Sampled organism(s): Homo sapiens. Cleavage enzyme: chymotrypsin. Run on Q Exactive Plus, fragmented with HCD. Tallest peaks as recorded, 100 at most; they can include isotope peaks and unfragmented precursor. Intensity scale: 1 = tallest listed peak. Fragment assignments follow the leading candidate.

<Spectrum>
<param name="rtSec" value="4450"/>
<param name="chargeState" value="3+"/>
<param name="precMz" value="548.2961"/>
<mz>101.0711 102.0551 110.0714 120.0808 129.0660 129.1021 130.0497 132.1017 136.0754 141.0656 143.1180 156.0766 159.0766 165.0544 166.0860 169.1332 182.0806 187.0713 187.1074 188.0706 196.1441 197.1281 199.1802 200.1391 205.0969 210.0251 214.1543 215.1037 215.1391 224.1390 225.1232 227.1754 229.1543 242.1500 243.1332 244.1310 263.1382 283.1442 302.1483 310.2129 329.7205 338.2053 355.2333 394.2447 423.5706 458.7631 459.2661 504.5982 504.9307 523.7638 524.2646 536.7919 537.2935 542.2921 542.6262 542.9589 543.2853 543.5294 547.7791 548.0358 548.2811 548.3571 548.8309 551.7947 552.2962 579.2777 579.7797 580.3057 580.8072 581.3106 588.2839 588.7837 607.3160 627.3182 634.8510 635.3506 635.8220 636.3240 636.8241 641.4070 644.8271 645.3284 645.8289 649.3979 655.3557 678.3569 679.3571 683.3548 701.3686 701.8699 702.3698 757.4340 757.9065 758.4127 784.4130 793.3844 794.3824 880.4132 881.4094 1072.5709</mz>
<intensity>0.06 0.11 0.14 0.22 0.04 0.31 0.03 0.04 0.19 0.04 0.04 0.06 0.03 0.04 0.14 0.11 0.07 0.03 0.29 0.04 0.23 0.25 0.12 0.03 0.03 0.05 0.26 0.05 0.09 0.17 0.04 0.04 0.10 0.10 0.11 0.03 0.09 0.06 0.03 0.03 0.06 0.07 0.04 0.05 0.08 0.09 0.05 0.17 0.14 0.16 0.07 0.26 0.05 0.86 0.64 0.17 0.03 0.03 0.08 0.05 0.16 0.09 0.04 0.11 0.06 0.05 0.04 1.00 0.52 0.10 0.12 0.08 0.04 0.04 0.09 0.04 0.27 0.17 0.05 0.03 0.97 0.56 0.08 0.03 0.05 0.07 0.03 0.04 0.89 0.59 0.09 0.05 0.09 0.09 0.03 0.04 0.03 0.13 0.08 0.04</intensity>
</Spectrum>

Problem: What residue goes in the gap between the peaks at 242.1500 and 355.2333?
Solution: The observed gap, 113.0833, agrees with the residue mass of leucine or isoleucine (L/I), 113.0841.

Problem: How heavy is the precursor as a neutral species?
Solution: By the relation M = (m/z − 1.00728) × 3, M is 1641.866 Da.

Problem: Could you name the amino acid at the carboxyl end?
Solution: It is leucine or isoleucine (L/I).

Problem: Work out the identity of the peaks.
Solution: 132.1017 y1 +L | 329.7205 y5^2 | 394.2447 y6^2 +E | 458.7631 y7^2 +E | 551.7947 y9^2 +GE | 580.3057 y10^2 +G | 644.8271 y11^2 +E | 701.3686 y12^2 +L | 757.9065 y13^2 +L | 242.1500 b2 +QL | 355.2333 b3 +L | 641.4070 y5-NH3 | 543.2853 y9-NH3^2 | 635.8220 y11-H2O^2 | 224.1390 b2-H2O | 225.1232 b2-NH3 | 338.2053 b3-NH3 | 101.0711 a1 | 214.1543 a2 | 542.2921 p-H2O^3 | 159.0766 int EG-CO | 187.0713 int EG | 197.1281 int TL-H2O | 199.1802 int LL-CO | 215.1391 int TL | 227.1754 int LL | 243.1332 int LE | 102.0551 immonium E | 459.2661 y7^2 M+1 | 542.6262 p-H2O^3 M+1 | 542.9589 p-H2O^3 M+2 | 552.2962 y9^2 M+1 | 580.8072 y10^2 M+1 | 581.3106 y10^2 M+2 | 636.3240 y11-H2O^2 M+1 | 636.8241 y11-H2O^2 M+2 | 645.3284 y11^2 M+1 | 645.8289 y11^2 M+2 | 701.8699 y12^2 M+1 | 702.3698 y12^2 M+2 | 758.4127 y13^2 M+1

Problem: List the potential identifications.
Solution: {"QLLEGGEEETLRRL": "99%"}

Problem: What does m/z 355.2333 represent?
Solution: The peak at m/z 355.2333 is b3: the first 3 residues (QLL), charge 1+.

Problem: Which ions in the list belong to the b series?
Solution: b2 and b3.

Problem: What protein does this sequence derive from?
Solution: Unconventional myosin-Ic (MYO1C, O00159), residues 242 to 255.

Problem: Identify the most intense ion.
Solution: m/z 580.3057 is y10^2: the last 10 residues (GGEEETLRRL), charge 2+.